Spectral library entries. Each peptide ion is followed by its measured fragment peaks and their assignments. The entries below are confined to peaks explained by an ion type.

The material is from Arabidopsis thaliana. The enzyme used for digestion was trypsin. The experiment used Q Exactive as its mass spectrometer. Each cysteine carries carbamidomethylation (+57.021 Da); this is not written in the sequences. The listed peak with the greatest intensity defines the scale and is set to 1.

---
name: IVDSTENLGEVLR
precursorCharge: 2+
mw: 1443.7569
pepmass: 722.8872
x: [573.340, 686.419, 800.462, 929.507, 1030.553, 1117.580, 1214.585, 1232.614, 1331.668]
relInt: [0.15, 0.05, 0.11, 0.15, 0.14, 0.25, 0.14, 1.00, 0.14]
ion: ["y5", "y6", "y7", "y8", "y9", "y10", "y11-H2O", "y11", "y12"]
Est. probability: 99%

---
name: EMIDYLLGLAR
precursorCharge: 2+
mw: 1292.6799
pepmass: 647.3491
x: [471.194, 529.347, 642.427, 805.492, 920.519, 1033.601]
relInt: [0.19, 0.27, 0.22, 0.38, 1.00, 0.45]
ion: ["b4-H2O", "y5", "y6", "y7", "y8", "y9"]
Est. probability: 99%

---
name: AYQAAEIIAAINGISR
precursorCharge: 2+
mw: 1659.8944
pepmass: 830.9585
x: [363.173, 505.241, 659.387, 730.425, 914.547, 1027.620, 1156.677, 1227.715, 1298.751]
relInt: [0.33, 0.19, 0.23, 0.66, 0.88, 0.39, 0.64, 1.00, 0.72]
ion: ["b3", "b5", "y6", "y7", "y9", "y10", "y11", "y12", "y13"]
Est. probability: 99%